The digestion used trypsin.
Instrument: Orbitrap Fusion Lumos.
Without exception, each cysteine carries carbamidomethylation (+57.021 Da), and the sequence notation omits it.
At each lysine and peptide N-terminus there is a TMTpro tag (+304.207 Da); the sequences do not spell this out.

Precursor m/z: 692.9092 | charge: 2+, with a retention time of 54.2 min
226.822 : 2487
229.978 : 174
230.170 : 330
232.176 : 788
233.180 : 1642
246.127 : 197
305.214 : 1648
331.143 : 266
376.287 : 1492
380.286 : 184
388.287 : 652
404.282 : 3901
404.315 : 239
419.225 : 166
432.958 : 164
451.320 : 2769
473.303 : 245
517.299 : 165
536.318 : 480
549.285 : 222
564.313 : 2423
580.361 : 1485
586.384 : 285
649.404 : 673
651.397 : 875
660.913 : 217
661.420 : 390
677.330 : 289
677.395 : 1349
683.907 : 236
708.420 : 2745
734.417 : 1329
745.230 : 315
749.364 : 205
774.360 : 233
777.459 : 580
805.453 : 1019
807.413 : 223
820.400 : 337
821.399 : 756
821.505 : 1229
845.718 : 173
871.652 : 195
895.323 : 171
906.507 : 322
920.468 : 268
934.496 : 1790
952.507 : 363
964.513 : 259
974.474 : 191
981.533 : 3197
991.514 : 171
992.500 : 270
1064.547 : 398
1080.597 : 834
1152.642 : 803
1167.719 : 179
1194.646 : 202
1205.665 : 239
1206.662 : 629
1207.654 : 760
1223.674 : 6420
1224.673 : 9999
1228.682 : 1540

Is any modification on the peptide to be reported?
No, nothing to report.

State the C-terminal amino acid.
Lysine (K).

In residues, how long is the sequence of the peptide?
Number of residues: 7.

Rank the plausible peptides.
- VCLGAEK, 0.99

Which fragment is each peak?
b1 404.282
y6 981.533
y1 451.320
y4 708.420
b2 564.313
b6 934.496
tag ion 305.214
a1 376.287
y2 580.361
b3 677.395
b4 734.417
y5 821.505
b5 805.453
y3 651.397
a3 649.404
a5 777.459
a2 536.318
a6 906.507
int(CLG) 331.143
y6-17 964.513
precursor-18(2+) 683.907

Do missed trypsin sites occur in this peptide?
No.